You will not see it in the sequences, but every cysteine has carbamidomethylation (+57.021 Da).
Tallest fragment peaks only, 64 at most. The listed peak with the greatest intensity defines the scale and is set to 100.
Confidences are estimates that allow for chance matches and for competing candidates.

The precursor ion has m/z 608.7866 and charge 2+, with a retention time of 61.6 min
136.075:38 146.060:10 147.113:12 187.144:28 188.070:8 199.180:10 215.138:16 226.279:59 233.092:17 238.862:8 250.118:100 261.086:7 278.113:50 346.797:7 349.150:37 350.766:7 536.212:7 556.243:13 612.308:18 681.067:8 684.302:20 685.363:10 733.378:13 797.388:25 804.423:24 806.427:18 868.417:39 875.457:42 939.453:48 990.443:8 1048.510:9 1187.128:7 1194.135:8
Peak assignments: [(147.113, "y1 +K"), (556.243, "y4 +M[Oxidation]DF"), (684.302, "y5 +Q"), (797.388, "y6 +L"), (868.417, "y7 +A"), (939.453, "y8 +A"), (278.113, "b2 +NY"), (349.150, "b3 +A"), (804.423, "y7-CH4SO"), (875.457, "y8-CH4SO"), (261.086, "b2-NH3"), (250.118, "a2"), (136.075, "Imm-Y")]
Ranked matches: {"NYAALQM[Oxidation]DFK": 0.99}
Monoisotopic mass: 1215.5594 Da | Error: -0.6 ppm | Explained intensity: 62% | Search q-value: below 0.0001 | Protein's organism: Chlamydomonas reinhardtii | Precursor neutral mass: 1215.559 Da

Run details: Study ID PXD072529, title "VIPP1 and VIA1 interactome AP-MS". The study's record names Synechocystis sp. PCC 6803 and Chlamydomonas reinhardtii. Experimental condition: extract: co-immunoprecipitation eluate, in-gel trypsin digest. Protease used: trypsin. Fragmentation = HCD.